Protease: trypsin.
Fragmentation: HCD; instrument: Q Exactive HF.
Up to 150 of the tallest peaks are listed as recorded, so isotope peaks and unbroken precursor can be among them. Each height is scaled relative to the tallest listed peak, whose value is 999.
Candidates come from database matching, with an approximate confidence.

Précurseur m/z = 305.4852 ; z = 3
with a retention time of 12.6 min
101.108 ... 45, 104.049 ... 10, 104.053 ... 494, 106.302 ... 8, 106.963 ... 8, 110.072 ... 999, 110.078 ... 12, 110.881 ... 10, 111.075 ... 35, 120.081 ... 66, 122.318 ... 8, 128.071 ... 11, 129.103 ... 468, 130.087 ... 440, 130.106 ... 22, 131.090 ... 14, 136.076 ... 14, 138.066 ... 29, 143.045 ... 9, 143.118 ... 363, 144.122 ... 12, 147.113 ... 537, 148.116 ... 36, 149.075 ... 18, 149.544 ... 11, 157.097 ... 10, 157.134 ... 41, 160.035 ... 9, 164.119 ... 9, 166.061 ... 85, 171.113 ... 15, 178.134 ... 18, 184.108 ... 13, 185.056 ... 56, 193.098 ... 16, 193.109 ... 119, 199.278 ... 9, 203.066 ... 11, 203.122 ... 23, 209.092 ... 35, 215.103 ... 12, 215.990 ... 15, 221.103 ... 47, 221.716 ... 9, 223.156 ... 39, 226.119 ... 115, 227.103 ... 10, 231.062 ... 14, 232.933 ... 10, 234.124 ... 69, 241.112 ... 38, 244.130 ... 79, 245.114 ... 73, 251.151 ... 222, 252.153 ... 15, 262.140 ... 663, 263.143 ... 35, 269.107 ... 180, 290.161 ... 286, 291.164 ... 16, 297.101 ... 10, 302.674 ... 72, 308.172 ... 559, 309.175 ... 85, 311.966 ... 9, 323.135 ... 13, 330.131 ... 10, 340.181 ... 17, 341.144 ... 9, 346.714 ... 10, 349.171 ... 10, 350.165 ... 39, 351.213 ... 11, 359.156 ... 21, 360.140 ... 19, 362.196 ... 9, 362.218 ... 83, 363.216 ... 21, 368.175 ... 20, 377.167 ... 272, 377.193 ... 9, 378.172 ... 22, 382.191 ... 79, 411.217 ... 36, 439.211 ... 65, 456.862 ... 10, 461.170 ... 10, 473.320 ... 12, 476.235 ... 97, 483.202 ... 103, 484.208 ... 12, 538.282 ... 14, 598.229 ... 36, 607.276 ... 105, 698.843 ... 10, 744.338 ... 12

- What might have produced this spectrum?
  LGHMVDDK - almost certain, 99%

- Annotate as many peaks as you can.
  147.11  y1
262.14  y2
377.17  y3
476.24  y4
607.28  y5
744.34  y6
171.11  b2
308.17  b3
439.21  b4
538.28  b5
129.10  y1-H2O
130.09  y1-NH3
244.13  y2-H2O
245.11  y2-NH3
359.16  y3-H2O
360.14  y3-NH3
290.16  b3-H2O
143.12  a2
411.22  a4
203.07  DD-CO internal
215.10  VD internal
231.06  DD internal
241.11  HM-CO internal
269.11  HM internal
330.13  VDD internal
368.18  HMV internal
461.17  MVDD internal
483.20  HMVD internal
101.11  immonium K
104.05  immonium M
110.07  immonium H
111.08  immonium H M+1
130.11  y1-H2O M+1
131.09  y1-NH3 M+1
144.12  a2 M+1
148.12  y1 M+1
263.14  y2 M+1
291.16  b3-H2O M+1
309.18  b3 M+1
378.17  y3 M+1
484.21  HMVD internal M+1

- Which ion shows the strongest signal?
  The ion at m/z 110.072 is immonium H, corresponding to the immonium ion of histidine.